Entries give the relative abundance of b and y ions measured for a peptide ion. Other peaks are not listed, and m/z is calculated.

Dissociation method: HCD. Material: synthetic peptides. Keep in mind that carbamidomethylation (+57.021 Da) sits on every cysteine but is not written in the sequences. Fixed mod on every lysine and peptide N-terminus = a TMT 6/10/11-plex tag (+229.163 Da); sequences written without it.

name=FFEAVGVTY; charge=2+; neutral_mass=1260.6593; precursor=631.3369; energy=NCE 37
mz,height,annotation
182.081,24,y1
283.129,26,y2
377.239,9,b1
524.307,9,b2
653.350,43,b3
724.387,79,b4
823.455,32,b5
880.477,100,b6
979.545,10,b7
END

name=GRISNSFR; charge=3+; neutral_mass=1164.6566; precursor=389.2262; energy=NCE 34
mz,height,annotation
175.119,100,y1
222.150,39,b2++
278.692,4,b3++
287.192,10,b1
322.187,16,y2
379.230,44,b5++
409.219,49,y3
422.746,73,b6++
496.280,39,b7++
523.262,35,y4
610.294,53,y5
723.378,18,y6
END

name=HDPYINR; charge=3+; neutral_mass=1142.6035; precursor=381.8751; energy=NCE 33
mz,height,annotation
175.119,57,y1
184.118,39,b1++
241.632,41,b2++
289.162,23,y2
290.158,12,b3++
331.685,21,y5++
367.229,51,b1
371.690,8,b4++
402.246,84,y3
482.256,100,b2
565.309,61,y4
579.309,8,b3
662.362,39,y5
742.372,5,b4
END

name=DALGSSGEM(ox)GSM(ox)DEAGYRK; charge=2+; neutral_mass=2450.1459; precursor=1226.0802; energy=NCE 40
mz,height,annotation
345.197,100,b1
376.276,33,y1
416.234,91,b2
529.318,56,b3
532.377,5,y2
586.340,35,b4
673.372,28,b5
752.462,10,y4
760.404,14,b6
817.425,17,b7
823.499,34,y5
946.468,32,b8
952.541,71,y6
1067.568,15,y7
END

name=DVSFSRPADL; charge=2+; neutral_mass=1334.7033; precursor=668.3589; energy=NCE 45
mz,height,annotation
132.102,7,y1
247.129,10,y2
318.166,3,y3
345.197,100,b1
415.219,22,y4
444.266,33,b2
461.253,8,b6++
496.264,1,y9++
509.780,2,b7++
531.298,60,b3
571.320,2,y5
602.812,7,b9++
658.352,2,y6
678.366,19,b4
765.398,10,b5
805.420,1,y7
892.452,3,y8
991.521,8,y9
END

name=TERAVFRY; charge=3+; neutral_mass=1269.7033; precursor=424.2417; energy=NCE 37
mz,height,annotation
182.081,24,y1
308.684,56,b3++
331.218,65,b1
338.182,19,y2
344.203,26,b4++
393.737,37,b5++
406.232,8,y6++
460.260,100,b2
467.271,43,b6++
485.251,98,y3
584.319,63,y4
655.356,71,y5
END